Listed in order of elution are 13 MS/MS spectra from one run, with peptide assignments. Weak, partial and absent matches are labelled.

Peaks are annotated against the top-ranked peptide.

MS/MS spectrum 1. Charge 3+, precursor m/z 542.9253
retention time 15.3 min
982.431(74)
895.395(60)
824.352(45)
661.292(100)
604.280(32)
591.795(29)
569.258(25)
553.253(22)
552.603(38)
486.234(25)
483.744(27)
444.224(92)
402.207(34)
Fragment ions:
ion	m/z
b(7)²⁺	402.207
b(8)²⁺	483.744
y(5)	604.280
y(6)	661.292
y(7)	824.352
y(8)	895.395
y(9)	982.431
Candidate: HKEHISAYGEGNER
Conf.: 0.90
Mods: none
Share of listed intensity explained: 62%

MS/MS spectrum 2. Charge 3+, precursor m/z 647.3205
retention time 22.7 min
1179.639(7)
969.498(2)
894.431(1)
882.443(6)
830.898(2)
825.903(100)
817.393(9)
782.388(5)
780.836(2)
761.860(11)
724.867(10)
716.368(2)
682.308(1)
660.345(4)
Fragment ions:
ion	m/z
y(14)²⁺	782.388
b(16)-NH3²⁺	817.393
b(16)²⁺	825.903
Candidate: AFASTIRELDAAFAADDR
Conf.: 0.60

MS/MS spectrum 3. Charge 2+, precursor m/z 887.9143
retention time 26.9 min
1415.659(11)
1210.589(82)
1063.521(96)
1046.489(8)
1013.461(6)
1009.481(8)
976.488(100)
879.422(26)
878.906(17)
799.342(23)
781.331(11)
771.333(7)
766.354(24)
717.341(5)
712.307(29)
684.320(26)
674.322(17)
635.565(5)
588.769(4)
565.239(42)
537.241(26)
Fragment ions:
ion	m/z
a(6)	537.241
b(6)	565.239
y(12)²⁺	674.322
b(7)	712.307
y(7)	766.354
b(8)-H2O	781.331
b(8)	799.342
parent-H2O²⁺	878.906
y(9)	976.488
b(10)	1009.481
y(10)-NH3	1046.489
y(10)	1063.521
y(11)	1210.589
Candidate: (pyro)-QTGTGHFSPIGGYNAER
Conf.: 0.90
Mods: cyclisation to pyroglutamate on the N-terminus
Share of listed intensity explained: 84%

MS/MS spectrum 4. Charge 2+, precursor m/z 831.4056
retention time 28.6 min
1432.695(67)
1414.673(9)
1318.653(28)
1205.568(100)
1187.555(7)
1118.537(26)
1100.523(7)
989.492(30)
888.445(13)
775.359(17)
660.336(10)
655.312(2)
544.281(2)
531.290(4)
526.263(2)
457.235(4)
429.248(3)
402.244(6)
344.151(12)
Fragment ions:
ion	m/z
y(4)	402.244
b(5)-H2O	526.263
y(5)	531.290
b(6)-H2O	655.312
y(6)	660.336
y(7)	775.359
y(8)	888.445
y(9)	989.492
y(10)-H2O	1100.523
y(10)	1118.537
y(11)-H2O	1187.555
y(11)	1205.568
y(12)	1318.653
y(13)-H2O	1414.673
y(13)	1432.695
Candidate: TQNLSETIDEEGLGR
Conf.: 0.99
Mods: none
Share of listed intensity explained: 94%

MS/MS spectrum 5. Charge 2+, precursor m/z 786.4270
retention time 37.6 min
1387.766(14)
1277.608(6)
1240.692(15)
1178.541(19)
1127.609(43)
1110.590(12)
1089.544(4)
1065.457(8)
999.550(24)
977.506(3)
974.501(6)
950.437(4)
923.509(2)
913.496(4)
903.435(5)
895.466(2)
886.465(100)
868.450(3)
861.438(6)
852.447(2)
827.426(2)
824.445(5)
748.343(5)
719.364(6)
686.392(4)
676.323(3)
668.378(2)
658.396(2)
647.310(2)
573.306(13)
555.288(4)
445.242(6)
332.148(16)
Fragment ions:
ion	m/z
b(4)	445.242
b(5)-H2O	555.288
b(5)	573.306
a(6)	658.396
b(6)-H2O	668.378
y(6)	676.323
b(6)	686.392
y(8)-H2O	868.450
y(8)	886.465
y(9)	999.550
y(10)-NH3	1110.590
y(10)	1127.609
y(11)	1240.692
y(12)	1387.766
Candidate: SPFIQIPLGVTEDR
Conf.: 0.90
Mods: none
Share of listed intensity explained: 70%

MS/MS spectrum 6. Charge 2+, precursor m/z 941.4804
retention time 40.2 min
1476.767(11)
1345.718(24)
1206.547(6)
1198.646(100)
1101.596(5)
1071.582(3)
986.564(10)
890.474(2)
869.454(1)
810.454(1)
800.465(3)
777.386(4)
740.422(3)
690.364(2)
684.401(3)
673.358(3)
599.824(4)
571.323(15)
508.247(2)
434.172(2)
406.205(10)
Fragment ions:
ion	m/z
b(3)	406.205
y(11)²⁺	599.824
y(12)²⁺	673.358
y(7)	800.465
y(9)	986.564
y(10)	1101.596
y(11)	1198.646
y(12)	1345.718
y(13)	1476.767
Candidate: IEYMFPDSVEVQGLVR
Conf.: 0.90
Mods: none
Share of listed intensity explained: 79%

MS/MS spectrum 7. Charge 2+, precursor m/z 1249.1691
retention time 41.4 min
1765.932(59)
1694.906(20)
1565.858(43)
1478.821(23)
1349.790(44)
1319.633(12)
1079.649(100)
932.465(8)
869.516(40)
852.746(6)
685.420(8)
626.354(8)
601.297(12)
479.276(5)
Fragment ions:
ion	m/z
b(5)-H2O	601.297
y(7)	685.420
y(9)	869.516
b(8)	932.465
y(11)	1079.649
b(13)	1319.633
y(15)	1349.790
y(16)	1478.821
y(17)	1565.858
y(18)	1694.906
y(19)	1765.932
Candidate: ELVNYLAESEGGGVPLPSGGILTPK
Conf.: 0.90
Mods: none
Share of listed intensity explained: 95%

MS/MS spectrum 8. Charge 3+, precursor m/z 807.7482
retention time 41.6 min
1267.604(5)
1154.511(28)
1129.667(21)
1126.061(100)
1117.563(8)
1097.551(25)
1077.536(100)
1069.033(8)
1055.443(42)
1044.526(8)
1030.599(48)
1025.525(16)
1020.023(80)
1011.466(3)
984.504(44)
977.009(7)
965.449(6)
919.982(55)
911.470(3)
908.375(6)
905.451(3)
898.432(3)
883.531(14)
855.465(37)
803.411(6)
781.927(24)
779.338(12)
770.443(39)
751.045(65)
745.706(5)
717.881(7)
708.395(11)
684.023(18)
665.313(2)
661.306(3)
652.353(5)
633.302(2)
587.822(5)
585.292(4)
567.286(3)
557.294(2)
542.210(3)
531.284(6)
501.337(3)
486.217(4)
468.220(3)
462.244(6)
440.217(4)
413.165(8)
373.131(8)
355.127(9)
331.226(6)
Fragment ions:
ion	m/z
PDAE internal	413.165
y(8)²⁺	531.284
PDAEE internal	542.210
y(9)²⁺	587.822
y(11)²⁺	708.395
y(18)³⁺	751.045
y(12)²⁺	781.927
y(13)²⁺	855.465
y(14)-NH3²⁺	911.470
y(14)²⁺	919.982
y(15)²⁺	984.504
y(16)²⁺	1020.023
y(8)-NH3	1044.526
y(17)-NH3²⁺	1069.033
y(17)²⁺	1077.536
y(18)²⁺	1126.061
Candidate: GIPDAEEFFLQLPENFKDRR
Conf.: 0.99
Mods: none
Share of listed intensity explained: 59%
Probable co-eluting peptide: EENLVFLPGDALGLK (2+), giving b(4) 486.217, y(5) 501.337, b(5) 585.292, y(8) 770.443, y(9) 883.531, y(10) 1030.599, y(11) 1129.667

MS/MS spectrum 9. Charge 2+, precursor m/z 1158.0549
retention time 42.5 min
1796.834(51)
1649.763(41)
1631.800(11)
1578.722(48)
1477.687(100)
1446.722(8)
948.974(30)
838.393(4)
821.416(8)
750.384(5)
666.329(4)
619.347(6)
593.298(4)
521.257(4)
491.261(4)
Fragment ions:
ion	m/z
y(6)	619.347
b(7)	666.329
y(7)	750.384
y(8)	821.416
b(9)	838.393
y(14)	1477.687
y(15)	1578.722
y(16)	1649.763
y(17)	1796.834
Candidate: GSGFVAFATPEEATEAMSQLSGK
Conf.: 0.90
Mods: none
Share of listed intensity explained: 81%
Species: Arabidopsis thaliana

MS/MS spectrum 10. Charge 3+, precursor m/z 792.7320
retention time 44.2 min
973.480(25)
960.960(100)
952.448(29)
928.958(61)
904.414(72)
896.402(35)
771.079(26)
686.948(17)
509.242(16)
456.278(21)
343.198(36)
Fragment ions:
ion	m/z
b(4)	343.198
b(5)	456.278
y(4)	509.242
y(15)²⁺	904.414
y(16)-CH4SO²⁺	928.958
y(16)-NH3²⁺	952.448
y(16)²⁺	960.960
y(8)	973.480
Candidate: ASAIILNTFDDLEHDVIQSM(ox)K
Conf.: 0.90
Mods: oxidation on M20
Share of listed intensity explained: 82%

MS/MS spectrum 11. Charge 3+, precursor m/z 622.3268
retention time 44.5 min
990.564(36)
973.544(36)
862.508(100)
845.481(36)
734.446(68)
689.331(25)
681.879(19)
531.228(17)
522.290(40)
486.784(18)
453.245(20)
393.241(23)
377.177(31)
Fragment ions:
ion	m/z
y(8)-H2O²⁺	486.784
y(4)	522.290
b(6)	689.331
y(6)	734.446
y(7)-NH3	845.481
y(7)	862.508
y(8)-NH3	973.544
y(8)	990.564
Candidate: LFEGQNWQQLVEFVK
Conf.: 0.90
Mods: none
Share of listed intensity explained: 77%

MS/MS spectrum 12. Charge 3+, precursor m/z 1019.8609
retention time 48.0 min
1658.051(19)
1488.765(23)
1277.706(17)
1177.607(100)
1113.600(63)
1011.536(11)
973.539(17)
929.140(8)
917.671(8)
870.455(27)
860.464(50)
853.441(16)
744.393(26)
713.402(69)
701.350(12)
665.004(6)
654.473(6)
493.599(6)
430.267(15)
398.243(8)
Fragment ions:
ion	m/z
b(4)	398.243
PFLLDD internal	701.350
y(7)	713.402
y(14)²⁺	744.393
b(8)-NH3	853.441
y(8)	860.464
b(8)	870.455
y(9)	973.539
y(11)	1177.607
Candidate: QVVALC(cam)QAPFLLDDPNVGM(ox)LFPADAIAR
Conf.: 0.90
Mods: carbamidomethylation on C6 and oxidation on M19
Share of listed intensity explained: 64%
Species: Arabidopsis thaliana

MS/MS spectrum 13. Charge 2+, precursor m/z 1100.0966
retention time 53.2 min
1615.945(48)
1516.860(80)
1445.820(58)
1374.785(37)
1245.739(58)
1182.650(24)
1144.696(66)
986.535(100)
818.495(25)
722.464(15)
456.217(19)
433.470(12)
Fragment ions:
ion	m/z
y(8)	818.495
y(21)²⁺	986.535
y(12)	1144.696
y(13)	1245.739
y(14)	1374.785
y(15)	1445.820
y(16)	1516.860
y(17)	1615.945
Candidate: NIPGSDVAAETAAALAAAAIVFR
Conf.: 0.90
Mods: none
Share of listed intensity explained: 87%

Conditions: The material is from Arabidopsis thaliana. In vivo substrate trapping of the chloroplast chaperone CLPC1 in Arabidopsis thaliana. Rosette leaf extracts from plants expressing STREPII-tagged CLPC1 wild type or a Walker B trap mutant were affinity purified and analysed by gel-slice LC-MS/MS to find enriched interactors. Experimental condition: material: rosette leaf, StrepTactin affinity eluate. The sample was digested using trypsin. MS used: Q Exactive.